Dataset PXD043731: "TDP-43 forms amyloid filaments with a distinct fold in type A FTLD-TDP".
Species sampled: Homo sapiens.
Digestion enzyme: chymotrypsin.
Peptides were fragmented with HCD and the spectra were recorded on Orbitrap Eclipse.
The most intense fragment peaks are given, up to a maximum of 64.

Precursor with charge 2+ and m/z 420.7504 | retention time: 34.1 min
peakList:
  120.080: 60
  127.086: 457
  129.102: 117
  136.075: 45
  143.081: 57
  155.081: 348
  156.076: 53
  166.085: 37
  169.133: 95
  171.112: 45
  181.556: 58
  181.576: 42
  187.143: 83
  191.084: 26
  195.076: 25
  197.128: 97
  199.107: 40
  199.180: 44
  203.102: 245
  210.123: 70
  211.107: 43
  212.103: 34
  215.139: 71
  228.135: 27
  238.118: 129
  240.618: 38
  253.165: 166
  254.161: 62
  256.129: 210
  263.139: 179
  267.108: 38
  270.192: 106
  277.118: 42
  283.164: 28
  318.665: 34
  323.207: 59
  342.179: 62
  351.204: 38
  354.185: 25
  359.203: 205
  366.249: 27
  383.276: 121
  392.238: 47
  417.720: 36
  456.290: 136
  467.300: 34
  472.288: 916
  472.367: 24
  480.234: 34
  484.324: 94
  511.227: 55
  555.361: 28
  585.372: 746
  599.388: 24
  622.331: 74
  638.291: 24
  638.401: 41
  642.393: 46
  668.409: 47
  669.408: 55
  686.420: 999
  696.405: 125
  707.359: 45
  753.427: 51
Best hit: GPTLLRPS
How sure: very high
Mods: none
Monoisotopic mass: 839.4865 Da
Precursor error: -0.3 ppm
Bonds covered: 6 of 7
Measured neutral mass: 839.486 Da
Termini: one end was not made by the enzyme
Order not shown by the fragments: P7-S8
Annotated peaks: 127.086 a(2) | 155.081 b(2) | 171.112 int PT-CO | 187.143 int TL-CO | 197.128 int TL-H2O | 199.107 int PT | 203.102 y(2) | 215.139 int TL | 228.135 a(3) | 238.118 b(3)-H2O | 254.161 int RP | 256.129 b(3) | 270.192 int LR | 342.179 y(3)-NH3 | 351.204 b(4)-H2O | 359.203 y(3) | 383.276 int LLR | 392.238 y(7)++ | 472.288 y(4) | 484.324 int TLLR | 585.372 y(5) | 638.401 b(6) | 668.409 y(6)-H2O | 686.420 y(6)